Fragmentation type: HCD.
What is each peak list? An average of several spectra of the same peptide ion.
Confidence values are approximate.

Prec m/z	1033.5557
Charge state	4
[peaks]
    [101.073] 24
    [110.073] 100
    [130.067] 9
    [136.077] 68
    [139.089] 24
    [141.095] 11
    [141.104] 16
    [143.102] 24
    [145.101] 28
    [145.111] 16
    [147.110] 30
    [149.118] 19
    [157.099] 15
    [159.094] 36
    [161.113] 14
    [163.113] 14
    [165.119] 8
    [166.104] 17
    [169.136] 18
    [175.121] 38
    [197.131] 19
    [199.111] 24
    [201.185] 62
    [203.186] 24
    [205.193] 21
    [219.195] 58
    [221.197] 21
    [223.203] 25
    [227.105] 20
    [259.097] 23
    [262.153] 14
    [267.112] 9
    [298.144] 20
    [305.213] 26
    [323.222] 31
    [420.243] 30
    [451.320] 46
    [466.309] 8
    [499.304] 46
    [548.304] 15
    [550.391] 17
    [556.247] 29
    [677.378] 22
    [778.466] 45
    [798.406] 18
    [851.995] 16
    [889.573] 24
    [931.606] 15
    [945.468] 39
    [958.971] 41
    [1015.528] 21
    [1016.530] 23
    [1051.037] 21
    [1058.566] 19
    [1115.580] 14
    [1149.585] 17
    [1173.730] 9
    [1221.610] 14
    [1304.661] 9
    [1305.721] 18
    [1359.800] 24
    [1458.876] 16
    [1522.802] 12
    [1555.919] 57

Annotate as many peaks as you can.
y1 (175.121), y4 (499.304), y5 (931.606), y5 2+ (466.309), y7 (1173.730), y9 (1359.800), y10 (1458.876), y11 (1555.919), y11 2+ (778.466), y12 2+ (851.995), b1 (420.243), b2 (548.304), b4 (798.406), b5 (945.468), b6 (1058.566), b7 (1221.610), b10 (1522.802), b13 2+ (958.971), b14 2+ (1015.528), b15 2+ (1051.037), b8-H2O (1304.661), b17-H2O 2+ (1149.585), int(VG) (157.099), int(PV-CO) (169.136), int(PV) (197.131), int(HE) (267.112), immonium Q (101.073), immonium H (110.073), immonium Y (136.077), intact tag (305.213)

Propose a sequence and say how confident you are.
1. [iTRAQ8plex]-DQSYFLYTLSHEQIAQSLFPVGELEK[iTRAQ8plex]PQVR (confidence 99%)